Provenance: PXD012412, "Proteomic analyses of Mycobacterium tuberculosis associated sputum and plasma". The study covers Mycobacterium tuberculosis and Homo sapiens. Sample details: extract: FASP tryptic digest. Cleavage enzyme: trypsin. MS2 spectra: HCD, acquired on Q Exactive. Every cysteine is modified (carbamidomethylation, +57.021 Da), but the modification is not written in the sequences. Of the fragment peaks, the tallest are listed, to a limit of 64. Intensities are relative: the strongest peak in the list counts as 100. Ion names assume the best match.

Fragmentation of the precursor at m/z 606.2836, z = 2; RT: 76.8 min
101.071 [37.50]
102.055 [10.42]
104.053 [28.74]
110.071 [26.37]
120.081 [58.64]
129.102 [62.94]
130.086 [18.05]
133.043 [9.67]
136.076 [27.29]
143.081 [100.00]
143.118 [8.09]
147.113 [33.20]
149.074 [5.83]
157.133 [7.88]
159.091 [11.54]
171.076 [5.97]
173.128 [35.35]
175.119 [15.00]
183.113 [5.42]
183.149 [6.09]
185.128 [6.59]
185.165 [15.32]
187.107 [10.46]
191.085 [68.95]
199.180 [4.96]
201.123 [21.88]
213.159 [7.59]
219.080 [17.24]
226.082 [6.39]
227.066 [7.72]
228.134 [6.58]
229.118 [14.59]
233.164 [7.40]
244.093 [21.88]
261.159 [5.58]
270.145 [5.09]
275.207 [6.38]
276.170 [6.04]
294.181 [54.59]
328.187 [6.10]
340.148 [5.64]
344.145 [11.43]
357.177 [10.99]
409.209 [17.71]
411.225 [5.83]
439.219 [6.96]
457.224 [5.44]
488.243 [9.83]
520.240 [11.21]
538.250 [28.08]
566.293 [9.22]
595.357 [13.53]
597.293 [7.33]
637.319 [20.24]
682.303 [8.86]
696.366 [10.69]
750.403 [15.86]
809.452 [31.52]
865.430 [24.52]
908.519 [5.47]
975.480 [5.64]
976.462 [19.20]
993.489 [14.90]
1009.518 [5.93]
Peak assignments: {"147.113": "y1", "294.181": "y2", "409.209": "y3", "538.250": "y4", "637.319": "y5", "750.403": "y6", "865.430": "y7", "993.489": "y8", "219.080": "b2", "129.102": "y1-H2O", "130.086": "y1-NH3", "276.170": "y2-H2O", "520.240": "y4-H2O", "975.480": "y8-H2O", "976.462": "y8-NH3", "488.243": "y8-H2O 2+", "191.085": "a2", "328.187": "int DLV", "344.145": "int VED", "357.177": "int QDL", "101.071": "Q immonium", "102.055": "E immonium", "104.053": "M immonium", "120.081": "F immonium"}
Proposed peptide: SMQDLVEDFK
Chance of being right: 99%
Alternatives: -
Modifications: none
Molecular formula: C52H82N12O19S
Calculated mass: 1210.5540 Da
Precursor mass error: -1.1 ppm
Matched intensity: 53%
Cleavages seen: 8 of 9
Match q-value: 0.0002
From protein: Keratin, type II cytoskeletal 2 oral (KRT76, Q01546)
Neutral mass: 1210.553 Da